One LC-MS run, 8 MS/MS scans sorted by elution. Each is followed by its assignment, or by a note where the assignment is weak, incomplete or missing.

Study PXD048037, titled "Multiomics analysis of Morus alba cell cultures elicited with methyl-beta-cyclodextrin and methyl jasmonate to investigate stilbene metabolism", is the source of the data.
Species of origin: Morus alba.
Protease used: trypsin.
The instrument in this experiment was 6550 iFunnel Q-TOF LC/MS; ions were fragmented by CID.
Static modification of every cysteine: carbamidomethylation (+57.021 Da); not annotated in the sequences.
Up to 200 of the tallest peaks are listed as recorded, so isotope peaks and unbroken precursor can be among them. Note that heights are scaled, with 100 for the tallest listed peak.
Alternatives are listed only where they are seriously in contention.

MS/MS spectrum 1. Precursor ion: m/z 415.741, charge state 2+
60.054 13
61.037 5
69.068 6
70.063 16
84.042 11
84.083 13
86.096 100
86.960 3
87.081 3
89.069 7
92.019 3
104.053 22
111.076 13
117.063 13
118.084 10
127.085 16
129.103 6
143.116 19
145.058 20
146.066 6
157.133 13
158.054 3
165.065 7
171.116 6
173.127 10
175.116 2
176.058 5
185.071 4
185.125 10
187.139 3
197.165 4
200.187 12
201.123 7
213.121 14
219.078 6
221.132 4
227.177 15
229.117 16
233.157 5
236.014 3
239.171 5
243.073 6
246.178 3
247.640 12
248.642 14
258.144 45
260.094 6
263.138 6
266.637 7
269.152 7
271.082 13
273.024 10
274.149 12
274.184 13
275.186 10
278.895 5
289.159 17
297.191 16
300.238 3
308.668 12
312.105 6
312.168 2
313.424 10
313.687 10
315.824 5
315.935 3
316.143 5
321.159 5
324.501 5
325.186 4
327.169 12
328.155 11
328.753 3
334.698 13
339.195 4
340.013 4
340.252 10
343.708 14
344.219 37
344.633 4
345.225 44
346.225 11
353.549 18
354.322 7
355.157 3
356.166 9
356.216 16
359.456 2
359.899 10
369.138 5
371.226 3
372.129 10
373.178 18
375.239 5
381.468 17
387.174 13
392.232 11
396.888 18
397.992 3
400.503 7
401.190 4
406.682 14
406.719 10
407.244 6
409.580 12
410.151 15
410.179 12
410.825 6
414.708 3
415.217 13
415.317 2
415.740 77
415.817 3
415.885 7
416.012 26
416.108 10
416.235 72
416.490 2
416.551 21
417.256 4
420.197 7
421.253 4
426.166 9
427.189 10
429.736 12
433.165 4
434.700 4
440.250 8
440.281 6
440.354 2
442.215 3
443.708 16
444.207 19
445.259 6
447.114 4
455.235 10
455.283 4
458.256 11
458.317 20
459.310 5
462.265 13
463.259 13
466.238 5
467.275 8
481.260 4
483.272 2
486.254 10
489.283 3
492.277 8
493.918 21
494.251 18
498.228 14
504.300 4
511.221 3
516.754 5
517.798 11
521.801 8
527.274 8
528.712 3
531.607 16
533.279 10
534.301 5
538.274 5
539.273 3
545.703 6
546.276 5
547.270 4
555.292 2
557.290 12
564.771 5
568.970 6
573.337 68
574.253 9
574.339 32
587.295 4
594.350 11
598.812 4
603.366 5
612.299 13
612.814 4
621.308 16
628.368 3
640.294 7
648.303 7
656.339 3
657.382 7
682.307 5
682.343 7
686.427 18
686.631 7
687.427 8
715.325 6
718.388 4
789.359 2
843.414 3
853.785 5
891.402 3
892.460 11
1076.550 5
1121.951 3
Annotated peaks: [(175.116, "y_1"), (274.184, "y_2"), (345.225, "y_3"), (458.317, "y_4"), (573.337, "y_5"), (686.427, "y_6"), (343.708, "y_6++"), (145.058, "b_2"), (258.144, "b_3"), (373.178, "b_4"), (486.254, "b_5"), (557.290, "b_6"), (355.157, "b_4-H2O"), (458.256, "a_5"), (415.740, "parent++"), (86.096, "immonium L/I"), (346.225, "y_3 iso1"), (574.339, "y_5 iso1"), (687.427, "y_6 iso1")]
Rank 1: SGLDIAVR
Estimated confidence: very likely
Formula: C35H63N11O12
Calculated monoisotopic mass: 829.4658 Da
Intensity explained: 25%
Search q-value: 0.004
Measured neutral mass: 829.467 Da

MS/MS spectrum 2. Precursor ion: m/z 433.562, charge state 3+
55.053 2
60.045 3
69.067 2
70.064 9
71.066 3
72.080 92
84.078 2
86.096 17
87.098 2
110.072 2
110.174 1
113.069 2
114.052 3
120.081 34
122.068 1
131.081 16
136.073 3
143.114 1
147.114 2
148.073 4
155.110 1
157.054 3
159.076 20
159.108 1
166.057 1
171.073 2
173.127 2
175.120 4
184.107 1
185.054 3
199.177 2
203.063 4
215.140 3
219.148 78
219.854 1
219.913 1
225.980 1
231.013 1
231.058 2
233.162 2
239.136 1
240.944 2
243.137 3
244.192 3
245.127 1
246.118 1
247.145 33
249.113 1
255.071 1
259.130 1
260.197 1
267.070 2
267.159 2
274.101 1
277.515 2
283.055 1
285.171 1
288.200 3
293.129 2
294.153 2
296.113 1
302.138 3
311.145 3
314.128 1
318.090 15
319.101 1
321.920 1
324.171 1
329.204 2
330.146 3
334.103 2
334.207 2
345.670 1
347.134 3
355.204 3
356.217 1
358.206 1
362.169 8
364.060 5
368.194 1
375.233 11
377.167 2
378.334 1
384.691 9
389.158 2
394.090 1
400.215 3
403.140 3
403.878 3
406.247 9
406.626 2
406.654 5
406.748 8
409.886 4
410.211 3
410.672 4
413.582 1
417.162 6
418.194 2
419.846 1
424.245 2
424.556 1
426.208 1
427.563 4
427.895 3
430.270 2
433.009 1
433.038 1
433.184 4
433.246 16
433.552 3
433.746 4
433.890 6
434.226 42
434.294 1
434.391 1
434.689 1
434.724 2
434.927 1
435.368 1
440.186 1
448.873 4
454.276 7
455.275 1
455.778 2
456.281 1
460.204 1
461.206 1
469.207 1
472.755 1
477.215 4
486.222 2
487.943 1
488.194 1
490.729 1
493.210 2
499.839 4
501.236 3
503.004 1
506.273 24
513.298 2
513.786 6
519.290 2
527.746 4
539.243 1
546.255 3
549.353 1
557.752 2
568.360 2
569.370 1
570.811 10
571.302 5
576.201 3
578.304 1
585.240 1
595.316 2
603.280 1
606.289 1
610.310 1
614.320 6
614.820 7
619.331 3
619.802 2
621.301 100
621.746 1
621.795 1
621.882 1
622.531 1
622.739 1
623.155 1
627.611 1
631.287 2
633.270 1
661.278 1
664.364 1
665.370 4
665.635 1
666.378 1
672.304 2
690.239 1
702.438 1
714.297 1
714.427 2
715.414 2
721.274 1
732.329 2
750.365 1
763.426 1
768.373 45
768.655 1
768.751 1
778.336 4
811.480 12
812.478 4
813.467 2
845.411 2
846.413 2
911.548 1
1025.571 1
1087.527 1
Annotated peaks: [(147.114, "y_1"), (355.204, "y_3"), (454.276, "y_4"), (714.427, "y_6"), (811.480, "y_7"), (406.247, "y_7++"), (455.778, "y_8++"), (1025.571, "y_9"), (513.298, "y_9++"), (570.811, "y_10++"), (614.320, "y_11++"), (409.886, "y_11+++"), (159.076, "b_2"), (274.101, "b_3"), (488.194, "b_5"), (585.240, "b_6"), (732.329, "b_7"), (845.411, "b_8"), (714.297, "b_7-H2O"), (131.081, "a_2"), (460.204, "a_5"), (427.563, "parent-H2O+++"), (318.090, "SDD internal"), (417.162, "SDDV internal"), (60.045, "immonium S"), (70.064, "immonium P"), (72.080, "immonium V"), (86.096, "immonium L/I"), (110.072, "immonium H"), (120.081, "immonium F"), (87.098, "immonium L/I iso1"), (406.748, "y_7++ iso1"), (427.895, "parent-H2O+++ iso1"), (455.275, "y_4 iso1"), (456.281, "y_8++ iso1"), (614.820, "y_11++ iso1"), (812.478, "y_7 iso1")]
Rank 1: ASDDVPFIVAHK
Estimated confidence: very likely
Formula: C59H91N15O18
Calculated monoisotopic mass: 1297.6667 Da
Intensity explained: 32%
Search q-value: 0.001
Measured neutral mass: 1297.664 Da

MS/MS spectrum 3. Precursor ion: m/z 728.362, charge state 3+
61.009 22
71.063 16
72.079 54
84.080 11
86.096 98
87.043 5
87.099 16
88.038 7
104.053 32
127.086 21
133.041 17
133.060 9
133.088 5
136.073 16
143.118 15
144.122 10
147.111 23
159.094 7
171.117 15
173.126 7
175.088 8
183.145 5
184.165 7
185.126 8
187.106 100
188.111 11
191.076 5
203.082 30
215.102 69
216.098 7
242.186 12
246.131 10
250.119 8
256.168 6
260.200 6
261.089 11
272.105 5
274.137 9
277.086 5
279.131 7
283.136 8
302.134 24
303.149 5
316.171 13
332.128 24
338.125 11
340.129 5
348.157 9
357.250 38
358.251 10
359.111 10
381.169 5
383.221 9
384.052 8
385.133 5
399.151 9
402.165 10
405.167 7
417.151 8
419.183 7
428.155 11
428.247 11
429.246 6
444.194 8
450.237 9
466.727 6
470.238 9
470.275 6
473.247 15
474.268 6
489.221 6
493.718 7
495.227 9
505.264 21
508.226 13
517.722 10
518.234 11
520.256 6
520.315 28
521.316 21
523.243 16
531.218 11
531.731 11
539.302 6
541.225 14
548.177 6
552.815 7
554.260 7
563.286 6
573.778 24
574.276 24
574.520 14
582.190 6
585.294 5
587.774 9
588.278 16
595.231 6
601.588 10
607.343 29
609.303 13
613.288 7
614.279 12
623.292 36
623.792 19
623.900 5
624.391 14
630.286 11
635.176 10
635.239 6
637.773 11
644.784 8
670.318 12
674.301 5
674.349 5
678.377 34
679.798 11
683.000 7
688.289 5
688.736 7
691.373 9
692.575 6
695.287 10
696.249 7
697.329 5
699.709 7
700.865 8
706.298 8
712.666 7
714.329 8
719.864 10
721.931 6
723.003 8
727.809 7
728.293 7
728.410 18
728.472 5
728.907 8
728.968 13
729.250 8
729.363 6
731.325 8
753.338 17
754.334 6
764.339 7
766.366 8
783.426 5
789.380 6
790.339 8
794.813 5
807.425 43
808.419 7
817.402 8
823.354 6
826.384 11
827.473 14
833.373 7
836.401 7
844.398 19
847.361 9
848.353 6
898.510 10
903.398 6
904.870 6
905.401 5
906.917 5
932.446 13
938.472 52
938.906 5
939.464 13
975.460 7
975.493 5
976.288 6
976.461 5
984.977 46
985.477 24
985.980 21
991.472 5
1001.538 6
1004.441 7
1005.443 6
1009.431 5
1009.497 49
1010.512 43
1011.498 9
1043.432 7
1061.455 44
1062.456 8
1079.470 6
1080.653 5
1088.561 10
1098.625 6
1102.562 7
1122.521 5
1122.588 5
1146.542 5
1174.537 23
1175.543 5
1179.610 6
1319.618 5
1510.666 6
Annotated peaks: [(147.111, "y_1"), (260.200, "y_2"), (357.250, "y_3"), (520.315, "y_4"), (607.343, "y_5"), (678.377, "y_6"), (807.425, "y_7"), (938.472, "y_8"), (1009.497, "y_9"), (505.264, "y_9++"), (1122.588, "y_10"), (1179.610, "y_11"), (670.318, "y_12++"), (984.977, "y_18++"), (215.102, "b_2"), (302.134, "b_3"), (674.301, "b_6"), (731.325, "b_7"), (844.398, "b_8"), (1004.441, "b_9"), (1061.455, "b_10"), (1174.537, "b_11"), (587.774, "b_11++"), (623.292, "b_12++"), (753.338, "b_14++"), (242.186, "y_2-H2O"), (991.472, "y_9-H2O"), (932.446, "y_17-H2O++"), (399.151, "b_4-H2O"), (826.384, "b_8-H2O"), (493.718, "b_9-H2O++"), (1043.432, "b_10-H2O"), (614.279, "b_12-H2O++"), (679.798, "b_13-H2O++"), (823.354, "b_16-H2O++"), (905.401, "b_17-NH3++"), (88.038, "a_1"), (187.106, "a_2"), (274.137, "a_3"), (1146.542, "a_11"), (185.126, "IA internal"), (261.089, "ME internal"), (316.171, "IAM internal"), (332.128, "AME internal"), (348.157, "SYP internal"), (428.247, "KEGL internal"), (72.079, "immonium V"), (84.080, "immonium K-NH3"), (86.096, "immonium L/I"), (104.053, "immonium M"), (136.073, "immonium Y"), (87.099, "immonium L/I iso1"), (188.111, "a_2 iso1"), (358.251, "y_3 iso1"), (623.792, "b_12++ iso1"), (985.477, "y_18++ iso1"), (985.980, "y_18++ iso2"), (1005.443, "b_9 iso1"), (1062.456, "b_10 iso1"), (1175.543, "b_11 iso1")]
Rank 1: DVSN(deam)KEGLCGIAMEASYPIK
Estimated confidence: very likely
Formula: C93H151N23O33S2
Calculated monoisotopic mass: 2182.0286 Da
Intensity explained: 50%
Measured neutral mass: 2182.064 Da

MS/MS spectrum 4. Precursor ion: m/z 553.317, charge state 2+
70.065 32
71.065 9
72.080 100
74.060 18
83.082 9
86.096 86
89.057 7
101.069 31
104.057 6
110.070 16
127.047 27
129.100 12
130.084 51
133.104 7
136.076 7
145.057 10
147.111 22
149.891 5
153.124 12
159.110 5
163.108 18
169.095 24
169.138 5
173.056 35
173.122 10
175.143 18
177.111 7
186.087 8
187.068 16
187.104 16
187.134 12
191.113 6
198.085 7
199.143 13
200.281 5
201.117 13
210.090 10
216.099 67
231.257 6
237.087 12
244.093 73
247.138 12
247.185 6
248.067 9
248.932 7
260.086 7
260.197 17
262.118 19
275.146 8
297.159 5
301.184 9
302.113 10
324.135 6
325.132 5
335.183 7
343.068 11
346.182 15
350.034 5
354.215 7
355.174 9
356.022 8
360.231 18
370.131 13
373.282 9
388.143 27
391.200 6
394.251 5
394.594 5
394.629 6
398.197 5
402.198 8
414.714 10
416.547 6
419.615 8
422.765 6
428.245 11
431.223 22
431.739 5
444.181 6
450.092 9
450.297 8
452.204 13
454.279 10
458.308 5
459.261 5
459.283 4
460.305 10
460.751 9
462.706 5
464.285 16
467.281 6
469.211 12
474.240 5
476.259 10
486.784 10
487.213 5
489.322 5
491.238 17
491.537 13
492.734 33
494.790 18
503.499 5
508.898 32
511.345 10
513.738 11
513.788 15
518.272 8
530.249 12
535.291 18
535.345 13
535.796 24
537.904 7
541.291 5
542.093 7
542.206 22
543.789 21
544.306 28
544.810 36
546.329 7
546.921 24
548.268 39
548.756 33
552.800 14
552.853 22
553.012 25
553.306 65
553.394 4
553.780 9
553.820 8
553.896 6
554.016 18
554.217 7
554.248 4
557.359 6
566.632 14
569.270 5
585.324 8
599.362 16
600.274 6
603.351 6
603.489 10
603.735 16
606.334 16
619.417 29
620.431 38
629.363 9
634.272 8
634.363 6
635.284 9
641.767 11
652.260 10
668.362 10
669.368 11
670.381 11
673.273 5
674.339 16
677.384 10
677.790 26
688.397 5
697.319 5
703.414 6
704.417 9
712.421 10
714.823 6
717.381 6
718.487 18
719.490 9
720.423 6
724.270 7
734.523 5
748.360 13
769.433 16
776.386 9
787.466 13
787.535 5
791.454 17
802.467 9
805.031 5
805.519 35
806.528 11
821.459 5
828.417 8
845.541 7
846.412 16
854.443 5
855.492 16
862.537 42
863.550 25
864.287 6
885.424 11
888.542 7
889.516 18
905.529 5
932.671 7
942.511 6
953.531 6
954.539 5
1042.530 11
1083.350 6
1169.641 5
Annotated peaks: nothing assigned
Rank 1: unidentified
Measured neutral mass: 1104.619 Da

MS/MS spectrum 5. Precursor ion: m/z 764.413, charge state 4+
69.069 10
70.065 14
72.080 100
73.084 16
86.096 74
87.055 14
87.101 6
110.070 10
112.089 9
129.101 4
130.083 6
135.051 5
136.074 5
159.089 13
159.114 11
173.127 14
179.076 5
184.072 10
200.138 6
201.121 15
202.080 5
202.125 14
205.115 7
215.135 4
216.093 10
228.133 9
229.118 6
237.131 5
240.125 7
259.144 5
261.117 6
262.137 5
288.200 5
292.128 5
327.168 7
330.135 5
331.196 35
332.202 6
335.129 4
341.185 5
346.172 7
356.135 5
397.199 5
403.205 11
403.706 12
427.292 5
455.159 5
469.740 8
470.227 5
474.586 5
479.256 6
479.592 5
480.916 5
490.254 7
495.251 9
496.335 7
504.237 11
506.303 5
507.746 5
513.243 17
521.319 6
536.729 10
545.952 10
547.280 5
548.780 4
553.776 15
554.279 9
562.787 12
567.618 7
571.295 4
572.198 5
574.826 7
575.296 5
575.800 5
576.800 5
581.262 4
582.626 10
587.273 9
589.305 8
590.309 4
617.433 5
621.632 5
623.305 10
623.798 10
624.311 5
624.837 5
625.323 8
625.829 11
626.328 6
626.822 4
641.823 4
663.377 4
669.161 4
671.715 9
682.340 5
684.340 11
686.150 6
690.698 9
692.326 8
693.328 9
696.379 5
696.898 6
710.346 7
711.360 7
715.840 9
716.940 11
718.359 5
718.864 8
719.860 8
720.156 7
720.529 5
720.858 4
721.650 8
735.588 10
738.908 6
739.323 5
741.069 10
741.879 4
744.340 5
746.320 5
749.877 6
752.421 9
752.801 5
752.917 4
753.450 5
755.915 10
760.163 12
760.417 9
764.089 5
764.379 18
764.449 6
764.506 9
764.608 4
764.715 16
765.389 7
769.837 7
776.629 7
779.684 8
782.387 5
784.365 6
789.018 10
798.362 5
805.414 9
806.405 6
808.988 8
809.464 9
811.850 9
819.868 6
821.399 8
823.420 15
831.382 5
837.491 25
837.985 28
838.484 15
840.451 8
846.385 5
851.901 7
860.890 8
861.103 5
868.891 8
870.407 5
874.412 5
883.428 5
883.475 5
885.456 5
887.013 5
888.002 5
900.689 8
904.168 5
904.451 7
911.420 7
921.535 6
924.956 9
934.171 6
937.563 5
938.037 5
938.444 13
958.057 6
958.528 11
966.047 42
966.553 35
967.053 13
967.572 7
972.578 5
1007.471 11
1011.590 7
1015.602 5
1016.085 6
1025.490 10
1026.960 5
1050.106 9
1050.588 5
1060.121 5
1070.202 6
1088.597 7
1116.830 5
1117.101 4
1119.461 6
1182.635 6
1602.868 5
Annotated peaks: [(331.196, "y_3"), (752.421, "y_14++"), (887.013, "y_17++"), (966.047, "y_19++"), (237.131, "b_2"), (479.256, "b_4"), (623.305, "b_6"), (710.346, "b_7"), (823.420, "b_8"), (938.444, "b_9"), (469.740, "b_9++"), (1025.490, "b_10"), (513.243, "b_10++"), (562.787, "b_11++"), (641.823, "b_13++"), (719.860, "b_15++"), (129.101, "y_1-H2O"), (130.083, "y_1-NH3"), (840.451, "y_8-NH3"), (1050.588, "y_21-NH3++"), (692.326, "b_7-H2O"), (805.414, "b_8-H2O"), (403.205, "b_8-H2O++"), (1007.471, "b_10-H2O"), (504.237, "b_10-H2O++"), (553.776, "b_11-H2O++"), (682.340, "b_14-H2O++"), (1182.635, "b_24-H2O++"), (760.163, "parent-NH3++++"), (173.127, "SI-CO internal"), (200.138, "IN-CO internal"), (201.121, "SI internal"), (228.133, "IN internal"), (229.118, "ID internal"), (70.065, "immonium P"), (72.080, "immonium V"), (86.096, "immonium L/I"), (87.055, "immonium N"), (110.070, "immonium H"), (73.084, "immonium V iso1"), (332.202, "y_3 iso1"), (554.279, "b_11-H2O++ iso1"), (624.311, "b_6 iso1"), (752.917, "y_14++ iso1"), (760.417, "parent-NH3++++ iso1"), (966.553, "y_19++ iso1"), (967.053, "y_19++ iso2")]
Rank 1: HVLESGSIDSVGTVGILELHPGAINS(fo)IPSK
Estimated confidence: long shot
Measured neutral mass: 3053.623 Da

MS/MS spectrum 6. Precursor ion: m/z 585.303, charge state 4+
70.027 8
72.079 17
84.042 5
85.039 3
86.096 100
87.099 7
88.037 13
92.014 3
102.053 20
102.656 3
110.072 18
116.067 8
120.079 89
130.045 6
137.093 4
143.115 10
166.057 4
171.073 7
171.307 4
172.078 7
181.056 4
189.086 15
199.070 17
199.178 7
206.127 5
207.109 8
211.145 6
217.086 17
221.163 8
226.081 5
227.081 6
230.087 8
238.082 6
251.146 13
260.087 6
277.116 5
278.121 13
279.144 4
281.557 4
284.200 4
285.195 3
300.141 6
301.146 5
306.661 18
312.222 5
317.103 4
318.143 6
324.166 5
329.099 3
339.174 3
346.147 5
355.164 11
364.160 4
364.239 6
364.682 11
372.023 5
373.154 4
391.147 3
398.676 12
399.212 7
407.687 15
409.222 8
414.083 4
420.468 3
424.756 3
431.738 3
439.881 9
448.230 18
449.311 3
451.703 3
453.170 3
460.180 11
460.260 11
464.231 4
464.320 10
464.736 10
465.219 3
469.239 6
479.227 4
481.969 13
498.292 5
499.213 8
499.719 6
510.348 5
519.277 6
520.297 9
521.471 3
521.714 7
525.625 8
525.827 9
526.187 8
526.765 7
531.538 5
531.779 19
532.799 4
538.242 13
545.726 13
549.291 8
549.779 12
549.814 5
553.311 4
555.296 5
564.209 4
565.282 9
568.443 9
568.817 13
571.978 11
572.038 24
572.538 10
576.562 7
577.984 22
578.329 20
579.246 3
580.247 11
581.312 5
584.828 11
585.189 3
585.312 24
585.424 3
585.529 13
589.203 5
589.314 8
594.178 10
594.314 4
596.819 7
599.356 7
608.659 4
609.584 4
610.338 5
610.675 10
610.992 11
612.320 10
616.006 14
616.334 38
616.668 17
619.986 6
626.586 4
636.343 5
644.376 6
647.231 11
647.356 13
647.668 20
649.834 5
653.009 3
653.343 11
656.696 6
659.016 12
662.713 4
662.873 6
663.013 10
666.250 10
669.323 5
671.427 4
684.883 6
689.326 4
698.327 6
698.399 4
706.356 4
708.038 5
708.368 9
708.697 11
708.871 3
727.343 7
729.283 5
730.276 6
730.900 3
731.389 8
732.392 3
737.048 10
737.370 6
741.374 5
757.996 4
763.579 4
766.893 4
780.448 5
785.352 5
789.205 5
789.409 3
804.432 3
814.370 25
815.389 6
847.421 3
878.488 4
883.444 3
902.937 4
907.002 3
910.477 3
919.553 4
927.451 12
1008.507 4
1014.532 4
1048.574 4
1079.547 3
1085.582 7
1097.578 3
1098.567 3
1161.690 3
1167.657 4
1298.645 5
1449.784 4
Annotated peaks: [(399.212, "y_3"), (555.296, "y_5"), (612.320, "y_6"), (306.661, "y_6++"), (727.343, "y_7"), (814.370, "y_8"), (407.687, "y_8++"), (927.451, "y_9"), (464.231, "y_9++"), (1097.578, "y_11"), (549.291, "y_11++"), (730.900, "y_14++"), (577.984, "y_17+++"), (616.334, "y_18+++"), (659.016, "y_19+++"), (708.038, "y_20+++"), (737.048, "y_21+++"), (217.086, "b_2"), (1298.645, "b_12"), (706.356, "b_13++"), (594.314, "y_6-H2O"), (1079.547, "y_11-H2O"), (596.819, "y_12-H2O++"), (199.070, "b_2-H2O"), (647.231, "b_6-NH3"), (499.213, "b_9-H2O++"), (883.444, "b_17-H2O++"), (102.053, "a_1"), (189.086, "a_2"), (260.087, "SDG internal"), (324.166, "VHS internal"), (409.222, "GTLH internal"), (72.079, "immonium V"), (86.096, "immonium L/I"), (110.072, "immonium H"), (120.079, "immonium F"), (87.099, "immonium L/I iso1"), (616.668, "y_18+++ iso1"), (708.368, "y_20+++ iso1"), (708.697, "y_20+++ iso2")]
Rank 1: ESFQN(deam)GTLHLIGLLSDGGVHSR
Estimated confidence: toss-up
Also possible: ESFQ(deam)NGTLHLIGLLSDGGVHSR, long shot; ESFQNGTLHLIGLLSDGGVHSR isolated at M+1, long shot
Measured neutral mass: 2337.183 Da

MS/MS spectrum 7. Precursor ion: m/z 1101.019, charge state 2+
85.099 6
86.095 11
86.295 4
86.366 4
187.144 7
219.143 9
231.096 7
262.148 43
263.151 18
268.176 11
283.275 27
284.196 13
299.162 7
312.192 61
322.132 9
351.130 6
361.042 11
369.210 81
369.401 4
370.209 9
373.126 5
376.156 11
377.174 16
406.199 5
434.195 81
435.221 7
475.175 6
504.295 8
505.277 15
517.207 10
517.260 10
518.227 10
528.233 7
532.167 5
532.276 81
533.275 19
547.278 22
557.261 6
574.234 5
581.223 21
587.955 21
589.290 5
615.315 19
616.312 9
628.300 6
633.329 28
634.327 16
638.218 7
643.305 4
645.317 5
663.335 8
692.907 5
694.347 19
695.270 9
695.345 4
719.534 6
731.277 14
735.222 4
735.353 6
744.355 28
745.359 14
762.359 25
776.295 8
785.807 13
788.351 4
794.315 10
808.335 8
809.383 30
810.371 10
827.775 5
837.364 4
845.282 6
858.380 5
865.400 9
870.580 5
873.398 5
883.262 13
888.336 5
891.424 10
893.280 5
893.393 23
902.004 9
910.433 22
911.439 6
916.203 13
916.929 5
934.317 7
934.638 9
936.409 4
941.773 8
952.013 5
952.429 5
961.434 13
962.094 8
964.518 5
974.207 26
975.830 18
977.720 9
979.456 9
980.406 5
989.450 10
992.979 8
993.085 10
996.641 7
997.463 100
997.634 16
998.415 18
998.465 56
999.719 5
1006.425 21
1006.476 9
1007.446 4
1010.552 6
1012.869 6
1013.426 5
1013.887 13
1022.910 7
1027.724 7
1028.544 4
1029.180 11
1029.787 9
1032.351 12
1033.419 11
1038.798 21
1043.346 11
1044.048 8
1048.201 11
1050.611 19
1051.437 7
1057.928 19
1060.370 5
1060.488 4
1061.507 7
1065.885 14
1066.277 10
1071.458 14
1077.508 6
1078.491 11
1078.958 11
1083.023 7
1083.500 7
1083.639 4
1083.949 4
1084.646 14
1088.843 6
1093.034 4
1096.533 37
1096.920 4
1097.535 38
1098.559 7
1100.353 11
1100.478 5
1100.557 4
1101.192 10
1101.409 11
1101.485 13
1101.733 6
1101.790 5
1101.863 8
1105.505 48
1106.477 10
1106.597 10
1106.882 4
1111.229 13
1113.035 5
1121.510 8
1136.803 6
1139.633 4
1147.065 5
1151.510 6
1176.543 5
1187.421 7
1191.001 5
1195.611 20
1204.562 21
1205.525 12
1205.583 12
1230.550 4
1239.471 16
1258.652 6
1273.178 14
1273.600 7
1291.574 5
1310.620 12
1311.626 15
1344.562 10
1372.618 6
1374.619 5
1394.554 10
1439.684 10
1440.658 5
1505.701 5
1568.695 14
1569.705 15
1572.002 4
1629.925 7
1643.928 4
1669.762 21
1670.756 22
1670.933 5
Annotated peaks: [(262.148, "y_2"), (377.174, "y_3"), (434.195, "y_4"), (547.278, "y_5"), (694.347, "y_6"), (809.383, "y_7"), (910.433, "y_8"), (997.463, "y_9"), (1096.533, "y_10"), (1195.611, "y_11"), (1310.620, "y_12"), (1439.684, "y_13"), (1568.695, "y_14"), (1669.762, "y_15"), (916.929, "y_16++"), (312.192, "b_3"), (369.210, "b_4"), (532.276, "b_5"), (633.329, "b_6"), (762.359, "b_7"), (891.424, "b_8"), (1006.425, "b_9"), (1105.505, "b_10"), (1204.562, "b_11"), (893.393, "y_8-NH3"), (979.456, "y_9-H2O"), (589.290, "y_11-H2O++"), (936.409, "y_17-H2O++"), (992.979, "y_18-H2O++"), (615.315, "b_6-H2O"), (744.355, "b_7-H2O"), (873.398, "b_8-H2O"), (1273.600, "b_12-H2O"), (1374.619, "b_13-H2O"), (284.196, "a_3"), (1077.508, "a_10"), (231.096, "TE internal"), (435.221, "LGYT internal"), (86.095, "immonium L/I"), (263.151, "y_2 iso1"), (370.209, "b_4 iso1"), (533.275, "b_5 iso1"), (616.312, "b_6-H2O iso1"), (634.327, "b_6 iso1"), (695.345, "y_6 iso1"), (745.359, "b_7-H2O iso1"), (911.439, "y_8 iso1"), (998.465, "y_9 iso1"), (1097.535, "y_10 iso1"), (1311.626, "y_12 iso1"), (1569.705, "y_14 iso1"), (1670.756, "y_15 iso1")]
Rank 1: (fo)-GILGYTEEDVVSTDFIGDSR
Estimated confidence: very likely
Formula: C95H145N23O37
Calculated monoisotopic mass: 2200.0172 Da
Intensity explained: 49%
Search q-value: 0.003
Measured neutral mass: 2200.023 Da

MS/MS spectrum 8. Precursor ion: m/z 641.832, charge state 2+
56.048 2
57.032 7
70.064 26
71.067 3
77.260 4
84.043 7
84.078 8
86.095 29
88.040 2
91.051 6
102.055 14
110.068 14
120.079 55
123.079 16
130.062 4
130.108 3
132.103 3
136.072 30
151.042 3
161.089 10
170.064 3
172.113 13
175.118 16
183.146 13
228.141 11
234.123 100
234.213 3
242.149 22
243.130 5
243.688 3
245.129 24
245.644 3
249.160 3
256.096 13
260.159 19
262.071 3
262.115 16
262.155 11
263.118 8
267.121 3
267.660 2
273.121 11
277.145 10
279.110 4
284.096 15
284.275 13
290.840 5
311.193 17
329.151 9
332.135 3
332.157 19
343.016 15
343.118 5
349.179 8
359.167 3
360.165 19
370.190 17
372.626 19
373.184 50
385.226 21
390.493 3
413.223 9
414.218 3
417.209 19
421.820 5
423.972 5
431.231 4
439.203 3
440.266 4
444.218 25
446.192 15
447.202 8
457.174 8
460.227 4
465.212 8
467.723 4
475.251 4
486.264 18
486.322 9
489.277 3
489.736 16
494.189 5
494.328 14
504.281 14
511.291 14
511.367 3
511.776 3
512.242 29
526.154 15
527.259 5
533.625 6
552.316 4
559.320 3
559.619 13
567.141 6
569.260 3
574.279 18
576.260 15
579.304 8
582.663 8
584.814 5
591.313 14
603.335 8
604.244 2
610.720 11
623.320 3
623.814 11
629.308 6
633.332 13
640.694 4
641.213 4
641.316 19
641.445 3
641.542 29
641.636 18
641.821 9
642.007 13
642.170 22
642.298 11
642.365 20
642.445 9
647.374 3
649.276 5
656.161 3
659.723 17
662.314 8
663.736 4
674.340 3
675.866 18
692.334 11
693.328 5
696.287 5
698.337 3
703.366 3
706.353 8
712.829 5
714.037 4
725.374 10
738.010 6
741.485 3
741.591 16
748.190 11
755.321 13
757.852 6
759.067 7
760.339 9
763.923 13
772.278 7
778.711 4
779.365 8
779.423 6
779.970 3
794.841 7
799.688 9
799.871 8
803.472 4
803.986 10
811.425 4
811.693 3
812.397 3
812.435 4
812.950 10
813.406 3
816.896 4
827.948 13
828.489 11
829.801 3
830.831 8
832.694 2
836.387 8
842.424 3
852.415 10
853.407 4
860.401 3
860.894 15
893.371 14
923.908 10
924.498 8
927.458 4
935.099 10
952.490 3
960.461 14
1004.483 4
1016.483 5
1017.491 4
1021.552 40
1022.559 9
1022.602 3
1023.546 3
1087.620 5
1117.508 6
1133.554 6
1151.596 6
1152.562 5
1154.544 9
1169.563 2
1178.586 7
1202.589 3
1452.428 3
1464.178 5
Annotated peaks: [(260.159, "y_2"), (504.281, "y_4"), (591.313, "y_5"), (852.415, "y_7"), (1151.596, "y_10"), (245.129, "b_2"), (332.157, "b_3"), (431.231, "b_4"), (692.334, "b_6"), (779.365, "b_7"), (242.149, "y_2-H2O"), (243.130, "y_2-NH3"), (486.264, "y_4-H2O"), (574.279, "y_5-NH3"), (641.821, "parent++"), (70.064, "immonium P"), (84.043, "immonium Q-NH3"), (86.095, "immonium L/I"), (120.079, "immonium F"), (71.067, "immonium P iso1")]
Rank 1: MLSVFNSPFQL
Estimated confidence: very likely
Formula: C60H91N13O16S
Calculated monoisotopic mass: 1281.6427 Da
Intensity explained: 16%
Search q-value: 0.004
Measured neutral mass: 1281.649 Da